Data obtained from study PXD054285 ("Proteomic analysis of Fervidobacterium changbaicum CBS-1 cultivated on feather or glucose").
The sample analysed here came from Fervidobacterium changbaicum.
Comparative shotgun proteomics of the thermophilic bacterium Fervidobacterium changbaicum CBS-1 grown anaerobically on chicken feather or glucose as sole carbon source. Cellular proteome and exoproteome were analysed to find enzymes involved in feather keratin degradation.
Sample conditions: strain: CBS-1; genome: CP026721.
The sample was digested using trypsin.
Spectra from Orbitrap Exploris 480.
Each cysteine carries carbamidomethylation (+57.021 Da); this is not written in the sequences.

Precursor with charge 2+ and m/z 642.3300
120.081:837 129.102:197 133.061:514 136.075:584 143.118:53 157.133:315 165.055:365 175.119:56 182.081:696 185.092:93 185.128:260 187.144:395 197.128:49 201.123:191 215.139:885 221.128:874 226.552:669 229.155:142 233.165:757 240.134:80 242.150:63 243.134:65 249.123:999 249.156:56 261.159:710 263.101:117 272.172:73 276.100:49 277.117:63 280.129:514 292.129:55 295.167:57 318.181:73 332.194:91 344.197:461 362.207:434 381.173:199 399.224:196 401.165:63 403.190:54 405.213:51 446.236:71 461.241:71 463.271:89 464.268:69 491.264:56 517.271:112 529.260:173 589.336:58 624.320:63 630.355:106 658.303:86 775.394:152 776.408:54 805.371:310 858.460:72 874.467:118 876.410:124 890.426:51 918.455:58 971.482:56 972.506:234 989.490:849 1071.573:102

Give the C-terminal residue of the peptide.
Residue: tyrosine (Y).

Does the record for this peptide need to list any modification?
No modifications to list.

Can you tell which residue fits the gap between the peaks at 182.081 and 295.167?
The distance between the peaks is 113.086, which fits the residue mass of leucine or isoleucine (L/I), 113.084.

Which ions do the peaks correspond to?
imm(F) = 120.081 | imm(Y) = 136.075 | a2 = 157.133 | y1 = 182.081 | b2 = 185.128 | y2 = 295.167 | b3 = 332.194 | internal GEVD = 401.165 | internal FEK = 405.213 | b4 = 461.241 | b5 = 589.336 | b7 = 775.394 | b8 = 874.467 | b9-H2O = 971.482 | b9 = 989.490

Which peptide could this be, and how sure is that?
LAFEKGEVDIY, 99%

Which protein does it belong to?
Peptide ABC transporter substrate-binding protein (CBS1_06675, A0ABX5QSF3), residues 263 to 273.

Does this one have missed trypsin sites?
Yes, 1: after K5.

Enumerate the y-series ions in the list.
y1 and y2.